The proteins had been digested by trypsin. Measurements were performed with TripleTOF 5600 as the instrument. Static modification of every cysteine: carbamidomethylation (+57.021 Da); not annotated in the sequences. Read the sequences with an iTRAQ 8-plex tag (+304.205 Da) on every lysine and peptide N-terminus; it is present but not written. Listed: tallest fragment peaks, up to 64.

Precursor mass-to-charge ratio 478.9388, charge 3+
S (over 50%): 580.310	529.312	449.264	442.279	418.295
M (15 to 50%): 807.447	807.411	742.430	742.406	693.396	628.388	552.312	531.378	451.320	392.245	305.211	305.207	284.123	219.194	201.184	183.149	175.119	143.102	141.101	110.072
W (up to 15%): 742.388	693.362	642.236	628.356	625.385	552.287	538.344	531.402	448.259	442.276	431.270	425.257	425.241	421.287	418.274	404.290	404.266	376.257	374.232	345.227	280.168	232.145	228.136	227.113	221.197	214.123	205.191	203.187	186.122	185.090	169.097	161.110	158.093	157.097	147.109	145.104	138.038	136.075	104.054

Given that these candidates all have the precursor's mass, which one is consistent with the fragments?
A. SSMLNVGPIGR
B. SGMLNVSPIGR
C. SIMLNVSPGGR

The answer is SGMLNVSPIGR, option B. b and y ions matched in the spectrum: 4 for A, 11 for B and 2 for C.

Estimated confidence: 0.99
Labelled peaks: 104.054 immonium M; 158.093 y1-NH3; 175.119 y1; 228.136 int LN; 232.145 y2; 345.227 y3; 392.245 b1; 425.257 y4-NH3; 442.276 y4; 449.264 b2; 529.312 y5; 552.312 a3; 580.310 b3; 628.388 y6; 693.396 b4; 742.430 y7; 807.447 b5